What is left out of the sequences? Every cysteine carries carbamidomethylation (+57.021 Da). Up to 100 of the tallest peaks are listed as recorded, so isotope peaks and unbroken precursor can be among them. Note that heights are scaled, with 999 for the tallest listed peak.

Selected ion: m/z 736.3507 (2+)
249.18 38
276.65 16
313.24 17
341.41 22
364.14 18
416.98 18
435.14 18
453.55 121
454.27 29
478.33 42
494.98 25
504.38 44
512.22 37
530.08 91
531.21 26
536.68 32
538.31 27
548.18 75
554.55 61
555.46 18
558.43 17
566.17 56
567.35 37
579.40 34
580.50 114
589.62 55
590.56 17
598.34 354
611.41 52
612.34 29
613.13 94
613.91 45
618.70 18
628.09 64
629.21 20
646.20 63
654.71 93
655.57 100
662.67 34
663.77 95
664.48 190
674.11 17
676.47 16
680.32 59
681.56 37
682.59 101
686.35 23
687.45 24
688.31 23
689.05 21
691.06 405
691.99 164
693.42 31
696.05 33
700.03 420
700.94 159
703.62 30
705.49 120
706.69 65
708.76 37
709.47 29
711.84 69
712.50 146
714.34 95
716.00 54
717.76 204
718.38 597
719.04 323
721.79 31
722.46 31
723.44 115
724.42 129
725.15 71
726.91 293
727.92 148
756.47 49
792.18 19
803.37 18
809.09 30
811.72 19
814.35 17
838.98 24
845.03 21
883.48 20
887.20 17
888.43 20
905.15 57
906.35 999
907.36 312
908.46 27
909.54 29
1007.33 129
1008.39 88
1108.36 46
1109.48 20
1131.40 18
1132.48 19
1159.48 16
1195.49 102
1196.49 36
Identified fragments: 478.33 y3, 579.40 y4, 680.32 y5, 906.35 y7, 453.55 y7^2, 1007.33 y8, 1108.36 y9, 1195.49 y10, 598.34 y10^2, 654.71 y11^2, 566.17 b5, 888.43 y7-H2O, 548.18 b5-H2O, 249.18 a2, 538.31 a5, 907.36 y7 isotope, 1008.39 y8 isotope, 1109.48 y9 isotope, 1196.49 y10 isotope
Proposed peptide: YLSTTPETTHCR(+6) (firm, 99%)
Modified residues: a heavy SILAC label on R12
Chemical formula: C55[13C]6H96N18O22S
Calculated mass: 1470.6869 Da
Precursor mass error: -0.0 ppm
Explained intensity: 31%
Bond coverage: 8 of 11
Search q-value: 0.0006
Source protein: Zinc finger and BTB domain-containing protein 20 (Zbtb20, Q8K0L9)
Residues: 301-312
Taxon: Mus musculus
Neutral mass: 1470.687 Da
Order not shown by the fragments: P6-E7, H10-R12

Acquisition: Taxonomy: Mus musculus. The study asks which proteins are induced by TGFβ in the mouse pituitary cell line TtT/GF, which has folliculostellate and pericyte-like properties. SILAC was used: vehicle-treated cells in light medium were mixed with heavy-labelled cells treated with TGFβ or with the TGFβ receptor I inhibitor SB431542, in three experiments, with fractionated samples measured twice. Recorded for this sample: strain: TtT/GF; material: cultured cells; silac mix: vehicle (light) and TGFβ (heavy); fraction: fraction 14. The protease used was trypsin. These spectra were measured on LTQ Orbitrap. Fragment masses are of low resolution, good to about 0.5 m/z.